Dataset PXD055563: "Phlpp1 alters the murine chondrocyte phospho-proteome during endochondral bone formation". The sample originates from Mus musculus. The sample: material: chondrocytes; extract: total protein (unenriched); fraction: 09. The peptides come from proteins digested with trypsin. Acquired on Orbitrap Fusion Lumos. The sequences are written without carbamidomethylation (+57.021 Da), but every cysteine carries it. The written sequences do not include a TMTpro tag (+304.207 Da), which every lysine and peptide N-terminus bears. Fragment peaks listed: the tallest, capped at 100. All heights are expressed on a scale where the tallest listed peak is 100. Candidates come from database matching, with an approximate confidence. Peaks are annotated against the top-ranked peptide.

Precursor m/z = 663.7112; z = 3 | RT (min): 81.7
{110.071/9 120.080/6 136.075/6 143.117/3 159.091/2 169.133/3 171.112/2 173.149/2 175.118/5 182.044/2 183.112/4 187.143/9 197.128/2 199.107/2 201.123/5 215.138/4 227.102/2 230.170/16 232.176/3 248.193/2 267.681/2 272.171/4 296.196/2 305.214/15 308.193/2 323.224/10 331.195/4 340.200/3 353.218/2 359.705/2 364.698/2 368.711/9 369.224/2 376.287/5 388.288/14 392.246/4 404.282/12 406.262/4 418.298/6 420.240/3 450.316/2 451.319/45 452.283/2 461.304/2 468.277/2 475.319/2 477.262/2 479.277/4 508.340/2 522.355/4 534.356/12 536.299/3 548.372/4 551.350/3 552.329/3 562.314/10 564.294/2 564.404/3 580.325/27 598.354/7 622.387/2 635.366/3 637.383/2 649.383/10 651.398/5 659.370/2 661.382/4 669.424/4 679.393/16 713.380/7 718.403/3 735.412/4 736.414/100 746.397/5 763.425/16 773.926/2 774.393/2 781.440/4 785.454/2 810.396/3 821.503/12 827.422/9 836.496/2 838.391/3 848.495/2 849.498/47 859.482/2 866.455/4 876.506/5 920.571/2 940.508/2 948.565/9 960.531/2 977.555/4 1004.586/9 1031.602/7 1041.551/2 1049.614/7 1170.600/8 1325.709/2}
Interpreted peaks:
* 451.32 = y1
* 598.35 = y2
* 713.38 = y3
* 827.42 = y4
* 940.51 = y5
* 1041.55 = y6
* 392.25 = b1
* 479.28 = b2
* 580.33 = b3
* 679.39 = b4
* 736.41 = b5
* 849.50 = b6
* 948.57 = b7
* 1049.61 = b8
* 534.36 = y2-CH4SO
* 649.38 = y3-CH4SO
* 763.43 = y4-CH4SO
* 810.40 = y4-NH3
* 876.51 = y5-CH4SO
* 977.56 = y6-CH4SO
* 562.31 = b3-H2O
* 661.38 = b4-H2O
* 718.40 = b5-H2O
* 1031.60 = b8-H2O
* 552.33 = a3
* 651.40 = a4
* 821.50 = a6
* 920.57 = a7
* 143.12 = GL-CO internal
* 171.11 = GL internal
* 183.11 = TV-H2O internal
* 187.14 = TL-CO internal
* 197.13 = TL-H2O internal
* 201.12 = TV internal
* 215.14 = TL internal
* 305.21 = intact tag
Match: SSTVGLVTLNDM(+15.99)K
Probability: 0.99
Monoisotopic mass: 1988.1109 Da
Precursor error: +0.4 ppm
Cleavages seen: 12 of 12
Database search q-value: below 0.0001
Residues whose order the peaks leave open: none